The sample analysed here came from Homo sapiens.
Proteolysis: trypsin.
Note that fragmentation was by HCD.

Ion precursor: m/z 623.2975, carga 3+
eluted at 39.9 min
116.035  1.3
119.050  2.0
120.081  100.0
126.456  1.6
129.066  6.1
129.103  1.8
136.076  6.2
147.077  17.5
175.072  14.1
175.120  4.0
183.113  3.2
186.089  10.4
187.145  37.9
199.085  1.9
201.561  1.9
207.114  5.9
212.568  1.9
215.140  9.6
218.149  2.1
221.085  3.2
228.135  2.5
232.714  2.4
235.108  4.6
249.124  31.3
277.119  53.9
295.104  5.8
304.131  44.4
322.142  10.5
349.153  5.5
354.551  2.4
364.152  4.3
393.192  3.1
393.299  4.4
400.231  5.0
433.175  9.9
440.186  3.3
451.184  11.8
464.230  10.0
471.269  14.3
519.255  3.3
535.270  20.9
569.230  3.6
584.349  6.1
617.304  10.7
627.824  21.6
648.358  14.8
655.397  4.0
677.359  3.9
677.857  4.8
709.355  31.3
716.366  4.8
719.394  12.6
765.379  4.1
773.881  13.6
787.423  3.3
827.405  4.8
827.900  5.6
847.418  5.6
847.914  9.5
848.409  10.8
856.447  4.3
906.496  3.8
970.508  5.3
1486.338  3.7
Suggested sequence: SSFEYGQVNHALAAAM[+15.9949]R
Certainty: 99%
Next best: none close
Formula: C80H122N24O26S
Precursor mass error: +1.3 ppm
Share of listed intensity explained: 81%
Protein match: Gamma-tubulin complex component 2 (TUBGCP2, Q9BSJ2)
Location: 281-297
Taxon: Homo sapiens
Order not fixed by the main ion series: G6-V8
Fragment ions: 120.081 [immonium F], 277.119 [int FE], 304.131 [b3-H2O], 249.124 [int FE-CO], 709.355 [y13++], 627.824 [y12++], 535.270 [y5], 147.077 [a2], 648.358 [y6], 471.269 [y5-CH4SO], 175.072 [b2], 773.881 [b15++], 719.394 [y7], 451.184 [b4], 848.409 [y15++ M+2], 617.304 [precursor-H2O+++], 322.142 [b3], 186.089 [int GQ], 464.230 [y4], 433.175 [b4-H2O], 847.914 [y15++ M+1], 136.076 [immonium Y], 207.114 [int SF-CO], 847.418 [y15++], 349.153 [int YGQ], 970.508 [y9], 400.231 [y4-CH4SO], 677.857 [y13-CH4SO++ M+1], 235.108 [int SF], 856.447 [y8], 364.152 [int SFE], 765.379 [y14-NH3++], 175.120 [y1], 677.359 [y13-CH4SO++], 906.496 [y9-CH4SO], 440.186 [int FEY], 393.192 [y3], 228.135 [int QV]